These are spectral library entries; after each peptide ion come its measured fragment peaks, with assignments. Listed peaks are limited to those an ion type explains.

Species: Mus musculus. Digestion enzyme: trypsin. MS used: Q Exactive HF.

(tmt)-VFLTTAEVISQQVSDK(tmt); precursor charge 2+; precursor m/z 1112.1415
101.072 20 imm(Q)
120.081 45 imm(F)
201.088 18 AE internal
216.098 26 SQ internal
230.171 999 intact tag
301.244 304 a1
329.239 494 b1
344.158 32 SQQ internal
376.276 476 y1
403.183 22 TTAE internal
448.313 87 a2
476.308 460 b2
491.303 72 y2
561.398 76 a3
578.336 202 y3
589.392 252 b3
662.446 20 a4
672.430 45 b4-18
677.404 93 y4
690.440 152 b4
763.493 23 a5
773.478 82 b5-18
788.436 27 y5-17
791.488 109 b5
805.463 59 y5
834.531 18 a6
844.517 55 b6-18
862.526 98 b6
916.497 24 y6-17
933.522 38 y6
963.579 32 a7
991.568 268 b7
1020.555 109 y7
1062.643 18 a8
1090.636 132 b8
1133.642 41 y8
1203.725 33 b9
1232.705 24 y9
Conf.: near certain